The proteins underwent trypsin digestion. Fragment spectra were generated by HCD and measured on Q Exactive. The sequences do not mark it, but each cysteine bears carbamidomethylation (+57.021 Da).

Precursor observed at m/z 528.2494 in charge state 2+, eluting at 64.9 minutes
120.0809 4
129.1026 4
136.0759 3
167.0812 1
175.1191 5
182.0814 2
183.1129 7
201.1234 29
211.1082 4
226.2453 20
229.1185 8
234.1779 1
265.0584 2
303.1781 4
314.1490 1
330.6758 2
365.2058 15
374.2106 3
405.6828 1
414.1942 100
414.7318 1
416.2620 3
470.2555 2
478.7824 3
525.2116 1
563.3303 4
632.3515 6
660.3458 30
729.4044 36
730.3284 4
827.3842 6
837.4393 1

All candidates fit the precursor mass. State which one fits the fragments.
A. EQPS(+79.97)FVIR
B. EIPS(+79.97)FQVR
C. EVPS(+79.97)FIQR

Candidate C, EVPS(+79.97)FIQR.

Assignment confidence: high
Peak annotations:
414.1942: y6++
729.4044: y6-H3PO4+
201.1234: a2+
365.2058: y6-H3PO4++
229.1185: b2+
827.3842: y6+
632.3515: y5-H3PO4+
175.1191: y1+
303.1781: y2+
211.1082: b2-H2O+
563.3303: y4+
730.3284: y5+
120.0809: imm(F)
416.2620: y3+
265.0584: int. PS(+79.97)
405.6828: y6-NH3++
525.2116: int. PS(+79.97)FI